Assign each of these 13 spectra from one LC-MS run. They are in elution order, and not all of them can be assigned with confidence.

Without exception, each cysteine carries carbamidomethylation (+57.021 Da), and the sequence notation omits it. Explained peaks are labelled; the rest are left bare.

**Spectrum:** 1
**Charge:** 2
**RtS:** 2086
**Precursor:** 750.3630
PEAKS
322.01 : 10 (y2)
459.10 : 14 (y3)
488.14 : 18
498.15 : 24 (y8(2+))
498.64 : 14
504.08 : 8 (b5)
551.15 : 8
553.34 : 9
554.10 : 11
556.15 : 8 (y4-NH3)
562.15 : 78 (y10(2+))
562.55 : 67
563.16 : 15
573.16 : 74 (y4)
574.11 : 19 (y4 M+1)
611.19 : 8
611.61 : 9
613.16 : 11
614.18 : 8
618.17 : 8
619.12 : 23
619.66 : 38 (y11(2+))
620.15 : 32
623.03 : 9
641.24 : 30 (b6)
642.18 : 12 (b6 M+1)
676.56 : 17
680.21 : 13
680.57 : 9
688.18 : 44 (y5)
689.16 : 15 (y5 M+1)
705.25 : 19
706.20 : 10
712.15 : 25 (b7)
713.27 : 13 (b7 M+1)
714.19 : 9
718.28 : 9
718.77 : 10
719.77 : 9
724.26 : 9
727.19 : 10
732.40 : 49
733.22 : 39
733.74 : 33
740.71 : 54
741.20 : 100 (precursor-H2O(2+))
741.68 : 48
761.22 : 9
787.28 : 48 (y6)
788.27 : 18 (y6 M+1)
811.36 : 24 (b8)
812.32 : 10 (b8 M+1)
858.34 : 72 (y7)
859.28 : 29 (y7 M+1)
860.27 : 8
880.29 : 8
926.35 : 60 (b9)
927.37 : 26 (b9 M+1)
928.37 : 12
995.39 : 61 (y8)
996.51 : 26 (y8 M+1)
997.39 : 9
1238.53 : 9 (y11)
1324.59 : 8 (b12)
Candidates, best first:
1. FLDGAHAVDNHFR picked at isotope +1, 0.99
Elemental formula: C67H95N21O19
Calculated monoisotopic mass: 1497.7113 Da
Bonds covered: 10 of 12

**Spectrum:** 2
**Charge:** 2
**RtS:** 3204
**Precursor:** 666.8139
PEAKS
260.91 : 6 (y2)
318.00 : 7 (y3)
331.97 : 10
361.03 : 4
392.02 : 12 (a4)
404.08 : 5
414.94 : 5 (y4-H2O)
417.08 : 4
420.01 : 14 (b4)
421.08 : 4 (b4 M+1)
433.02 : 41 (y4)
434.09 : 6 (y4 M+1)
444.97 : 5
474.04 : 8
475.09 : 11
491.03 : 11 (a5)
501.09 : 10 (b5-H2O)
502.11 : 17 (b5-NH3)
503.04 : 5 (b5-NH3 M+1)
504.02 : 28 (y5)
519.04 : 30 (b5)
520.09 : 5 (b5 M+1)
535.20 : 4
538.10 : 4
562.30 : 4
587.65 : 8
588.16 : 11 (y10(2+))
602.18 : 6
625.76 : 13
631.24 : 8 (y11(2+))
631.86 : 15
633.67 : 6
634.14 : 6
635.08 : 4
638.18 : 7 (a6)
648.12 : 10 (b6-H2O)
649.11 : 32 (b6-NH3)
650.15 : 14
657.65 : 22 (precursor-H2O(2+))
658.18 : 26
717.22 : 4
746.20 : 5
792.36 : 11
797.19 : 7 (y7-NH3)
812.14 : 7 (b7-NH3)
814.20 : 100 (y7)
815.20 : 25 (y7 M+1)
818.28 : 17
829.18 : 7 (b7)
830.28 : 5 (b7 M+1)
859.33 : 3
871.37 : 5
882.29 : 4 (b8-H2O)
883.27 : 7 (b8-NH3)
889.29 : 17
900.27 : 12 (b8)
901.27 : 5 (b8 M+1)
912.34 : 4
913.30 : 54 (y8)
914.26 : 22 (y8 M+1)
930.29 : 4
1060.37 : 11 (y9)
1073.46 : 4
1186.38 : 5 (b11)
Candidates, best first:
1. ASNFVFYAN[Deamidated]GNK, 0.90
2. ASNFVFYANGN[Deamidated]K, 0.05
The doubt is over which residue is modified.
Elemental formula: C61H85N15O19
Calculated monoisotopic mass: 1331.6146 Da
Bonds covered: 10 of 11

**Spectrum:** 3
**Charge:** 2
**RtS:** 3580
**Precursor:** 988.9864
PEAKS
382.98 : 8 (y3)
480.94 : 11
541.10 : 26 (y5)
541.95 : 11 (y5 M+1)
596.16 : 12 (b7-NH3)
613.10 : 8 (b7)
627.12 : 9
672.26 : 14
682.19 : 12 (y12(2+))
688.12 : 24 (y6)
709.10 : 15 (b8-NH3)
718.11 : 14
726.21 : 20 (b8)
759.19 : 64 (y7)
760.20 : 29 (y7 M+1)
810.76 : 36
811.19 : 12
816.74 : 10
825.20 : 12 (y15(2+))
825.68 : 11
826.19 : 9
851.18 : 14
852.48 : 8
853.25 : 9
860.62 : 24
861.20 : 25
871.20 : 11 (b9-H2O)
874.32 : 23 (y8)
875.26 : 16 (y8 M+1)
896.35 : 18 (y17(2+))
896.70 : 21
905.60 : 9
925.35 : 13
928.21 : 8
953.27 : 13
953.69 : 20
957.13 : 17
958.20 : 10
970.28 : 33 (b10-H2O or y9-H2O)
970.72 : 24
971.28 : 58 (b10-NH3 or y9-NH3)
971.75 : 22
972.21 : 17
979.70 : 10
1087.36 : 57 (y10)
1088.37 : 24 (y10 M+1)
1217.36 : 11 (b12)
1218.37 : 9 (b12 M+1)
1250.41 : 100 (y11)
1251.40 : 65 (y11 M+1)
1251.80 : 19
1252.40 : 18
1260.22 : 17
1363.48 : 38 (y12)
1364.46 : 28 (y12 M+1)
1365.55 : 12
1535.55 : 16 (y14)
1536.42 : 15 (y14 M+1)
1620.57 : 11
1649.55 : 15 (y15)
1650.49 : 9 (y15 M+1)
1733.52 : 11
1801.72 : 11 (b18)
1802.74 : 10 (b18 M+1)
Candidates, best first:
1. ALAANGDIYVNDAFSAAHR picked at isotope +1, 0.99
Elemental formula: C86H130N26O28
Calculated monoisotopic mass: 1974.9548 Da
Bonds covered: 12 of 18

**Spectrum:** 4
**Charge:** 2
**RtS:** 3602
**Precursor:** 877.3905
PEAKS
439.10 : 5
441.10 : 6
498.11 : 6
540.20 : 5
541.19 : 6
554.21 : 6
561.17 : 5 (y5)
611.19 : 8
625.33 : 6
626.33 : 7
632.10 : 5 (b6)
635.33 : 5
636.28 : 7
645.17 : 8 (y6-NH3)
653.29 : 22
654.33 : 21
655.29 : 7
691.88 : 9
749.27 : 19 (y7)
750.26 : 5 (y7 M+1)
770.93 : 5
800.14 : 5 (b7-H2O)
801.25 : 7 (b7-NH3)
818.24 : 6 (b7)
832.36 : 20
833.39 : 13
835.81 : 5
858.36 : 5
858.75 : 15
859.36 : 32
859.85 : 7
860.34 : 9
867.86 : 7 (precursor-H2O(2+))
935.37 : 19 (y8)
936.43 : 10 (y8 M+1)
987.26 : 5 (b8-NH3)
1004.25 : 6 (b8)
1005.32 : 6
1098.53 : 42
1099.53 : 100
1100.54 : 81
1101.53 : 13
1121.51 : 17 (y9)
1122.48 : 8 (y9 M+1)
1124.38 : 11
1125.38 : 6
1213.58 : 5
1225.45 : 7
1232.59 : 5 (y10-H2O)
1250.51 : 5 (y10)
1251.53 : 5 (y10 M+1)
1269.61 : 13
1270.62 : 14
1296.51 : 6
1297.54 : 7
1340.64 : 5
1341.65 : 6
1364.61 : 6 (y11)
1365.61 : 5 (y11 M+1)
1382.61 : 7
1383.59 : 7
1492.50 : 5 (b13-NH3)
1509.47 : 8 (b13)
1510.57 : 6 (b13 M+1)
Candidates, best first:
1. DTATNEWWSTTSEPK picked at isotope +1, 0.90
Elemental formula: C76H109N19O29
Calculated monoisotopic mass: 1751.7639 Da
Bonds covered: 7 of 14

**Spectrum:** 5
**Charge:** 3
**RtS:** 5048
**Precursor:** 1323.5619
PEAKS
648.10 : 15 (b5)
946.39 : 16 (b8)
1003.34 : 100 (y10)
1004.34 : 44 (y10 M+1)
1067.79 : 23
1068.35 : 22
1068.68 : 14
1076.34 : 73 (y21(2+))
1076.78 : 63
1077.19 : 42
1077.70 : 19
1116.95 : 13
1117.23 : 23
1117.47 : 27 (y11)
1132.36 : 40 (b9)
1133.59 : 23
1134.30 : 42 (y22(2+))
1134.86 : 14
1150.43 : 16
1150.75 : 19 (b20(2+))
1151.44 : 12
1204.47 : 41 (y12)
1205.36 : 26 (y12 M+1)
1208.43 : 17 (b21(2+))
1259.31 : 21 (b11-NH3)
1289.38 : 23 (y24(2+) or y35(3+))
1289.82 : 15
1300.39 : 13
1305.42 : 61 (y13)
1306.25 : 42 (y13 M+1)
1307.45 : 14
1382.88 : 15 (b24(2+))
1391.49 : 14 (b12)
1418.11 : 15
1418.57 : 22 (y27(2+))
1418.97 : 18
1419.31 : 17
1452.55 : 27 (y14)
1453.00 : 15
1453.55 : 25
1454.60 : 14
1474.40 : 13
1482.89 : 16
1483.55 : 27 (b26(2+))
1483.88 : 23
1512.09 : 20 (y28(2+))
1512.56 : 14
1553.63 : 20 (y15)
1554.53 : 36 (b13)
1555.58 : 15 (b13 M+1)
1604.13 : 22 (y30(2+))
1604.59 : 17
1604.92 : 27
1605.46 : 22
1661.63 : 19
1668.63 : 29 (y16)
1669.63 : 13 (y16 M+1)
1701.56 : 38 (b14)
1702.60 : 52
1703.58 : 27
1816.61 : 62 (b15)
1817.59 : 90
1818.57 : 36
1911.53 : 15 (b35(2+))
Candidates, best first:
1. THDMYIGQWGSDYFDPNSNADTFTSNPDNSDAGTVK picked at isotope +1, 0.80
2. THDMYIGQWGSDYFDPN[Deamidated]SNADTFTSNPDNSDAGTVK, 0.05
The extra dalton could be deamidation or an isotope peak.
Source protein: ABC transporter substrate-binding protein (GFL91_29500, A0A8I2GZH5)
Location: 430-465

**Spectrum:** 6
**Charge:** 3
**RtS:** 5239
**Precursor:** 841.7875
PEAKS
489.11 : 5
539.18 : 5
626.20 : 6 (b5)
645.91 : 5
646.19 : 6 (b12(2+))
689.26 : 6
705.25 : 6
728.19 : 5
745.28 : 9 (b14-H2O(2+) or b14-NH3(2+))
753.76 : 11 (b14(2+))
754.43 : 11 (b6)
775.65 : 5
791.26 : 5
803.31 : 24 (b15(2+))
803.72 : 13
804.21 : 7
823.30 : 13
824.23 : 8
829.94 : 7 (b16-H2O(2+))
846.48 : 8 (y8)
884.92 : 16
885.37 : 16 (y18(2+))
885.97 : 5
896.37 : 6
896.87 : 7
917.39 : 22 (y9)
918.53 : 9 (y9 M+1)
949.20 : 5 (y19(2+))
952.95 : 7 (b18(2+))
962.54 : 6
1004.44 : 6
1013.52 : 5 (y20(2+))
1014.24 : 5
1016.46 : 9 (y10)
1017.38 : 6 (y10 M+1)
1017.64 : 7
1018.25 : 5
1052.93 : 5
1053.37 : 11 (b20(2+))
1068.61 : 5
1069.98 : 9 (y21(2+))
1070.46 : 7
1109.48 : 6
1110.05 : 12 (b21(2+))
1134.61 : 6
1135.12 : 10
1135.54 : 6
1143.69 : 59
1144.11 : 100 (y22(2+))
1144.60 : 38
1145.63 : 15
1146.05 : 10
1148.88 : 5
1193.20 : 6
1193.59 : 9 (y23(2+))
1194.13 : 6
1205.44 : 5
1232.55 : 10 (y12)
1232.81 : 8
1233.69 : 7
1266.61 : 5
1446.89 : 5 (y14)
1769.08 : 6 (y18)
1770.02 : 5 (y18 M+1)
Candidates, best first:
1. HVFLEKPPGATLSEVADLEALASK picked at isotope +1, 0.99
Elemental formula: C114H184N28O36
Calculated monoisotopic mass: 2521.3428 Da
Bonds covered: 14 of 23

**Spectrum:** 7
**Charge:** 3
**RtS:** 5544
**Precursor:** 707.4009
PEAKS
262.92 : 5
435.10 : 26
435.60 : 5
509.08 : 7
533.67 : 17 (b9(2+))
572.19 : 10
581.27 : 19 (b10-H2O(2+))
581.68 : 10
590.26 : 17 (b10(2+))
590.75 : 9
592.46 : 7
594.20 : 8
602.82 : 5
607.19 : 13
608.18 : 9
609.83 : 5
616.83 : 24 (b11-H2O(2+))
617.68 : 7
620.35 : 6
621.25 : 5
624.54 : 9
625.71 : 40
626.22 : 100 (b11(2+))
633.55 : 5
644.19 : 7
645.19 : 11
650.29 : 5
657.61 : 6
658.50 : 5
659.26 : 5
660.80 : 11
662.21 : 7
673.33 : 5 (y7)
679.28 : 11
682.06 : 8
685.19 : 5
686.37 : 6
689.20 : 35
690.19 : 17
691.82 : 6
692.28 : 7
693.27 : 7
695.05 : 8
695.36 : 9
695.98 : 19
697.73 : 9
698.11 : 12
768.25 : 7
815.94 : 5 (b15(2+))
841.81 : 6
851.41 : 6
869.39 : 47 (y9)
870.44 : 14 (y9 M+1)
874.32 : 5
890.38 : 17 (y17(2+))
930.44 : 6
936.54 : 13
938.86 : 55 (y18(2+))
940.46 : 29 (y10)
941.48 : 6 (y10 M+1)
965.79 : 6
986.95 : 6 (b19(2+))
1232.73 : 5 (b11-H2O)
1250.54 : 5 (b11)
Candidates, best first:
1. SRPYLFSNTLAPVIAAASLK picked at isotope +1, 0.99
Elemental formula: C98H159N25O27
Calculated monoisotopic mass: 2118.1837 Da
Bonds covered: 8 of 19

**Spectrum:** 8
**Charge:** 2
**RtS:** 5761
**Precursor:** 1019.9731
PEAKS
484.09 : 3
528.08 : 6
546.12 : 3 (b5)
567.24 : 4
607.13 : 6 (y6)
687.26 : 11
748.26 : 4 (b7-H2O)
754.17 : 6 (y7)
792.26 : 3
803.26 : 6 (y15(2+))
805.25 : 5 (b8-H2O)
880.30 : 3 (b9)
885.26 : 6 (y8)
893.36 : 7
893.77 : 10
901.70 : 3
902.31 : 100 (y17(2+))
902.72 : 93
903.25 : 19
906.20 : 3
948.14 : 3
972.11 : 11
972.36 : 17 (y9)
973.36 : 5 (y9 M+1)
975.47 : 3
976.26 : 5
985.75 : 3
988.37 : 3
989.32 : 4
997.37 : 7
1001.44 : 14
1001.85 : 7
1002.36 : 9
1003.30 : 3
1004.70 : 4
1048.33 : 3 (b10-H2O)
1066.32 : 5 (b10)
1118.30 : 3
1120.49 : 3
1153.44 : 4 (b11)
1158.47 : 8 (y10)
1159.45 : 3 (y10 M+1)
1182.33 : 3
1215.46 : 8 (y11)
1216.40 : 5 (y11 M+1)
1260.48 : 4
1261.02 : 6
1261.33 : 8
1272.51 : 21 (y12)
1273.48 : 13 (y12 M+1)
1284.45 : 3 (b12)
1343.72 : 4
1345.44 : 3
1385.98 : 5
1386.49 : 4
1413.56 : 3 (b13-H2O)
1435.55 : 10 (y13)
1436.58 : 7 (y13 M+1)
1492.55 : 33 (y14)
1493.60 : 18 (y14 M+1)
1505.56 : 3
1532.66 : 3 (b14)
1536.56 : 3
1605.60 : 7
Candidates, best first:
1. SFPTIGYGGWSMFTTSGNK picked at isotope +1, 0.99
Elemental formula: C93H132N22O28S
Calculated monoisotopic mass: 2036.9302 Da
Bonds covered: 12 of 18

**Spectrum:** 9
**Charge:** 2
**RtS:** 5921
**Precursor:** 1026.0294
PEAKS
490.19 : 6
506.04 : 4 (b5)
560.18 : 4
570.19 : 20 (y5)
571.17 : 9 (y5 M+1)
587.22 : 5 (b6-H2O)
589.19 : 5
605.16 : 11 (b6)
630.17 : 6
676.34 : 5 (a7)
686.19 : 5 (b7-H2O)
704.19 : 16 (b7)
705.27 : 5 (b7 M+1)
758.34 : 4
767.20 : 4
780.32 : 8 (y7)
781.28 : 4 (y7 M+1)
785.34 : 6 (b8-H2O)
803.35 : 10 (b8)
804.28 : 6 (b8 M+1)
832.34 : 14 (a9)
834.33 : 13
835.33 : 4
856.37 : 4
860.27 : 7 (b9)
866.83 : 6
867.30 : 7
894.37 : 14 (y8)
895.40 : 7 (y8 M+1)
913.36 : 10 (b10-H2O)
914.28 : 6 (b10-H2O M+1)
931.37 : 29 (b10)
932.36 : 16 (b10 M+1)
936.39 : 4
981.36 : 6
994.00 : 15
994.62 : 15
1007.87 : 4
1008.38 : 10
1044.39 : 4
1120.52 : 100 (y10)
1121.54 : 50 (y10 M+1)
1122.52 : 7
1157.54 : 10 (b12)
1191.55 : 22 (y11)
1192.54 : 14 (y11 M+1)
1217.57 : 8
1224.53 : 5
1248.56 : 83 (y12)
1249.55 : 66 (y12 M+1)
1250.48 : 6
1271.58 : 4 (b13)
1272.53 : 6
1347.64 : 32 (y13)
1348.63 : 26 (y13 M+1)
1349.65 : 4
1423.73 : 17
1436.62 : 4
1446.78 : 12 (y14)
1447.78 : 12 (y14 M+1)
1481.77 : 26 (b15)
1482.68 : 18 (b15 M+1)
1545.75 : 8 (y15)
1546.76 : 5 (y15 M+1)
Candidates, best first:
1. VDGSFVVVGAPENPIPVHAF, 0.90
Elemental formula: C96H143N23O27
Calculated monoisotopic mass: 2050.0524 Da
Bonds covered: 9 of 19

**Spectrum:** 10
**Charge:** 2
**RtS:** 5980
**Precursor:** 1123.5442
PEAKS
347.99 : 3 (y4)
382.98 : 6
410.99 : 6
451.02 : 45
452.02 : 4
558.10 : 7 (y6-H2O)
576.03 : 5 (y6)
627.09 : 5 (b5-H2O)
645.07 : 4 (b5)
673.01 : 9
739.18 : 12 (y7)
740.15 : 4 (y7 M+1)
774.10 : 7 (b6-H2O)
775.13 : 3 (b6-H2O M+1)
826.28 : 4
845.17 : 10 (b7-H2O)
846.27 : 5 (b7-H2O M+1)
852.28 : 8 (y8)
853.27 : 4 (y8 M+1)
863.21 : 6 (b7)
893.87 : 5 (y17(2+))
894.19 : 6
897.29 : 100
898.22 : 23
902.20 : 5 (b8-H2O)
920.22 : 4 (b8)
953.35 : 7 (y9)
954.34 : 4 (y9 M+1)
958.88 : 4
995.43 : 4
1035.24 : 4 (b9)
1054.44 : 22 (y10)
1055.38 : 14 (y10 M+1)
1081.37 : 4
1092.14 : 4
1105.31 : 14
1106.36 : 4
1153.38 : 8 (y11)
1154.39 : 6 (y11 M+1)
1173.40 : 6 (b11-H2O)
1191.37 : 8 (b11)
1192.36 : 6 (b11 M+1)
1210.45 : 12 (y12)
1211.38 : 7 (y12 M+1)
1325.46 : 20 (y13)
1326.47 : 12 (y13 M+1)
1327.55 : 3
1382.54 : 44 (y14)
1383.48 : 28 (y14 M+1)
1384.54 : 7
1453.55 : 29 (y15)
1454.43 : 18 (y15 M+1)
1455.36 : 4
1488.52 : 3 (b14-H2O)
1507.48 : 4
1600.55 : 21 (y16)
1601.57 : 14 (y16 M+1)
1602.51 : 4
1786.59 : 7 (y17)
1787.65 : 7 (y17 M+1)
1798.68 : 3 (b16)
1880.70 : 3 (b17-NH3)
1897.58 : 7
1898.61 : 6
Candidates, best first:
1. ETVEWFAGN[Deamidated]GVTTLYEVGSGK picked at isotope +1, 0.90
Elemental formula: C101H149N23O35
Calculated monoisotopic mass: 2244.0586 Da
Bonds covered: 14 of 20
Source protein: Malonyl CoA-acyl carrier protein transacylase (fabD, A0A7Y2R272)
Location: 261-281

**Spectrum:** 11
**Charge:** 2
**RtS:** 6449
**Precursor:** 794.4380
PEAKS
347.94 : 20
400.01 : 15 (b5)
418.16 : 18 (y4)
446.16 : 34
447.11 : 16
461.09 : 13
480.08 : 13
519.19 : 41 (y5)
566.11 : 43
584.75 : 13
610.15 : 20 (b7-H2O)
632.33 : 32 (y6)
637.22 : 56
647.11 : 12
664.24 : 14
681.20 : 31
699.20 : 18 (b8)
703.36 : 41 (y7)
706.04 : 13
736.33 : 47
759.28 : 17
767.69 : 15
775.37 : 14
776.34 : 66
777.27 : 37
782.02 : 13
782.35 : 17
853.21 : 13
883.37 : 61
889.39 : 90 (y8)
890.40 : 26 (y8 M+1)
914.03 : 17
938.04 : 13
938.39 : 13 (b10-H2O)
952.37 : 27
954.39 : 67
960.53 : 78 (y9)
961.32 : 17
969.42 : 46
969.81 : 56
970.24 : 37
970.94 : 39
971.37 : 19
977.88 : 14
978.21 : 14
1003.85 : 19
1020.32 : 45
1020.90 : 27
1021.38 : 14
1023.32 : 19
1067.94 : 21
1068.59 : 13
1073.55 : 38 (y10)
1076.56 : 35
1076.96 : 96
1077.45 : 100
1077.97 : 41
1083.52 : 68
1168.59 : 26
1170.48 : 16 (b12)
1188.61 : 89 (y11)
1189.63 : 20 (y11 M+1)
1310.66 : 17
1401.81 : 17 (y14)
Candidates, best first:
1. SVGGVDLAWAITSLAK, 0.99
Elemental formula: C72H118N18O22
Calculated monoisotopic mass: 1586.8668 Da
Bonds covered: 9 of 15

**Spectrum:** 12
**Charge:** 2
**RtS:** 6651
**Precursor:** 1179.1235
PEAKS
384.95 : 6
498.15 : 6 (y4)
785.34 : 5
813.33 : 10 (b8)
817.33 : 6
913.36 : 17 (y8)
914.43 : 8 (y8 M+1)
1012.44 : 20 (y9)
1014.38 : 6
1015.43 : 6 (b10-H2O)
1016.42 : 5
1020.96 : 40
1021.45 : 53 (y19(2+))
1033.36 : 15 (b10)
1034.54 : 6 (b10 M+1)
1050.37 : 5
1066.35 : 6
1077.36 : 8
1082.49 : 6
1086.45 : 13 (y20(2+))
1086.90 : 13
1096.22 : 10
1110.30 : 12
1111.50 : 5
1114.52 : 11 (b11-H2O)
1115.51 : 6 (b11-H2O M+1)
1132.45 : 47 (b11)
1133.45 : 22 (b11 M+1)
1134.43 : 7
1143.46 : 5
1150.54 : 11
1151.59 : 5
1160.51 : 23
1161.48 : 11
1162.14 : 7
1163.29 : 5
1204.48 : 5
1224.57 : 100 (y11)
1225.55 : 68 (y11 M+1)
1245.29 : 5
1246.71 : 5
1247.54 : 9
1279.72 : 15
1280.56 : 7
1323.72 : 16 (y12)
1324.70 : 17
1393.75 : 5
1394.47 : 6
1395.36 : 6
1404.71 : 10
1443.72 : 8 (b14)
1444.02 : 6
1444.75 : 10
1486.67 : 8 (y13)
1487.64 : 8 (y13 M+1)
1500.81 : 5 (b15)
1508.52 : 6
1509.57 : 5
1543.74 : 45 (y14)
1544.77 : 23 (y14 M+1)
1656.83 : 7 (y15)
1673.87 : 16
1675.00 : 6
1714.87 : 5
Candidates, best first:
1. LAMPETGIGYVPDVGATWLLPR picked at isotope +1, 0.99
Elemental formula: C109H170N26O30S
Calculated monoisotopic mass: 2355.2297 Da
Bonds covered: 11 of 21

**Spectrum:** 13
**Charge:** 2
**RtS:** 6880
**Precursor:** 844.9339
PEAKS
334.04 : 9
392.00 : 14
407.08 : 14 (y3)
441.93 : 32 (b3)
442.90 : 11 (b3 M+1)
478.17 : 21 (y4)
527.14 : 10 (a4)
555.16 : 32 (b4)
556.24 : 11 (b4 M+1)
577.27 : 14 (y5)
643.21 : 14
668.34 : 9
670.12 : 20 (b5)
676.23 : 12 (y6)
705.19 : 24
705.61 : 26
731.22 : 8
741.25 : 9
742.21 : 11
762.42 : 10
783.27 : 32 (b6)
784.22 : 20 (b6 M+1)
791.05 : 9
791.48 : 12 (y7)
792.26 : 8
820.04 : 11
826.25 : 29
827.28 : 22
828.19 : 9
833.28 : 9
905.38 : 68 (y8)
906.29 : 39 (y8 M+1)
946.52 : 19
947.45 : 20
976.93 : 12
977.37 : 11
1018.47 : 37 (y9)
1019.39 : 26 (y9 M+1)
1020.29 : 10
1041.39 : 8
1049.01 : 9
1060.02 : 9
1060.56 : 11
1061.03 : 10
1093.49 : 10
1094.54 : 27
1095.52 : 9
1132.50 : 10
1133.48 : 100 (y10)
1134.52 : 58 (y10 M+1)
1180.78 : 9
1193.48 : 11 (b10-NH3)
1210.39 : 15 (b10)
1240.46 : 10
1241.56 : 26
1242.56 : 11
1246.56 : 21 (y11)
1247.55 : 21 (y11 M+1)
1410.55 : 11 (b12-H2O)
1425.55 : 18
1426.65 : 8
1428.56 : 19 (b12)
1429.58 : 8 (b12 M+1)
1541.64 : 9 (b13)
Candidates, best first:
1. YDYLDINDVVAFLK picked at isotope +1, 0.99
Elemental formula: C80H118N16O24
Calculated monoisotopic mass: 1686.8505 Da
Bonds covered: 11 of 13

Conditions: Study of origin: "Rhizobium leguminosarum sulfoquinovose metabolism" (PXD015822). The material is from Rhizobium cf. leguminosarum. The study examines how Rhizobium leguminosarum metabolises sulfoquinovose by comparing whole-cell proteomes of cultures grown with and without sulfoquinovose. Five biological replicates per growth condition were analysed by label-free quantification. Recorded for this sample: material: whole cell lysate; treatment: sulfoquinovose. Protease: trypsin. Spectra were acquired by CID fragmentation; the instrument was LTQ Orbitrap Elite. Fragment masses are of low resolution, good to about 0.5 m/z.